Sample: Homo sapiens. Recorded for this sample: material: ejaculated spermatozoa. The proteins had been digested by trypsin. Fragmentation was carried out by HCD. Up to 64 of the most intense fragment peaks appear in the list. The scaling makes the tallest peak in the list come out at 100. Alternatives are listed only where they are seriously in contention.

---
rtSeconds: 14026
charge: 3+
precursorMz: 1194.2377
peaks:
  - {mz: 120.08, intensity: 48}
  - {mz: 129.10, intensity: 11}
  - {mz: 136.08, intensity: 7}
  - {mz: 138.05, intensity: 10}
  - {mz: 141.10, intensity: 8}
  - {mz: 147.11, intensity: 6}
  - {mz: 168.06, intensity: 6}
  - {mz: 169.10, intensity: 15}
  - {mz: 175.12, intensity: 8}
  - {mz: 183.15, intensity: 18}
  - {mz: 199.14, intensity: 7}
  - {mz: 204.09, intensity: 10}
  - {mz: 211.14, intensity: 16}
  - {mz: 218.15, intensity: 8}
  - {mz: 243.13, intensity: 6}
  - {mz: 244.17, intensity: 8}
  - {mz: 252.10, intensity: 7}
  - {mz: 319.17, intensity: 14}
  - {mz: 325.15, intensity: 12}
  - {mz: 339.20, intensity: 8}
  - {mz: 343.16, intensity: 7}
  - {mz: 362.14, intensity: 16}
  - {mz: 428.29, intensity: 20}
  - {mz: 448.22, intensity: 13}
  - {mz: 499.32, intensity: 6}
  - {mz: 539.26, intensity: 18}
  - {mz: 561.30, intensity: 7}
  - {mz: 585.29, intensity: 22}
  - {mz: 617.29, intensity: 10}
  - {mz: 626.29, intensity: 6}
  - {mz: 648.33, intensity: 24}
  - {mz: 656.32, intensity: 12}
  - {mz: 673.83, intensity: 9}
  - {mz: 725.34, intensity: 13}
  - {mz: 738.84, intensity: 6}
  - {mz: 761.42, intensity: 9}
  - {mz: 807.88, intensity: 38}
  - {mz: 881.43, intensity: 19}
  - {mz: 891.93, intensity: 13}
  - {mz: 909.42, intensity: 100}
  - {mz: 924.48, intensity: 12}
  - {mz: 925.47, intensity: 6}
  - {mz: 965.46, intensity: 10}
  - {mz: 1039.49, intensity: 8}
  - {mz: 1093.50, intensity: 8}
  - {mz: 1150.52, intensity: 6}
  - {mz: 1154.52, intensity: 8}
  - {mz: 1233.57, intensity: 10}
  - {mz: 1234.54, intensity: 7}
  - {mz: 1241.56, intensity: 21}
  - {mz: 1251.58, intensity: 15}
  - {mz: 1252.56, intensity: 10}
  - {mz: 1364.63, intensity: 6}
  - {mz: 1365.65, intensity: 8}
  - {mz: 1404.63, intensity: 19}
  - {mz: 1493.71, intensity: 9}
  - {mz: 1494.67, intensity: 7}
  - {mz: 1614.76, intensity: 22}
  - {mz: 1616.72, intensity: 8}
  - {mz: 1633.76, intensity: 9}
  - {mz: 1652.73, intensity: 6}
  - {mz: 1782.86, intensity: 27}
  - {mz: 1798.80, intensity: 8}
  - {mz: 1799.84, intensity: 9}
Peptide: [Gln->pyro-Glu]-QEAARPC[Carbamidomethyl]IPSGTLEASFPAPLYSDDYLSLEGSR
Probability correct: 99%
Alternative assignments: nothing close
Mods: cyclisation to pyroglutamate on the N-terminus and carbamidomethylation on C7; Elemental formula: C157H238N40O54S; Theoretical neutral mass: 3579.6828 Da; Error: +2.4 ppm; Explained intensity: 73%; From protein: Tektin bundle-interacting protein 1 (TEKTIP1, A6NCJ1); Residues: 6-38; Protein's organism: Homo sapiens; Order not fixed by the main ion series: Q1-R5, P6-I8, P9-S10, L13-E14, A15-S16, P18-A19, P20-L21, G31-S32
Peak annotations: 120.08 is imm F; 136.08 is imm Y; 141.10 is internal PA-CO; 169.10 is internal PA; 175.12 is y1; 183.15 is internal IP-CO; 211.14 is internal IP; 243.13 is internal LE; 319.17 is y3; 343.16 is internal PSGT; 448.22 is y4; 539.26 is b5; 561.30 is y5; 585.29 is internal PSGTLE; 617.29 is b12-H2O²⁺; 626.29 is b12²⁺; 648.33 is y6; 673.83 is b13-H2O²⁺; 738.84 is b14-NH3²⁺; 761.42 is y7; 807.88 is y14²⁺; 881.43 is a8; 891.93 is y16²⁺; 909.42 is b8; 924.48 is y8; 965.46 is y17²⁺; 1039.49 is y9; 1093.50 is b10; 1150.52 is b11; 1154.52 is y10; 1233.57 is b12-H2O; 1234.54 is b12-NH3; 1241.56 is y11; 1251.58 is b12; 1404.63 is y12; 1493.71 is b14; 1614.76 is y14; 1633.76 is b16-H2O; 1782.86 is y16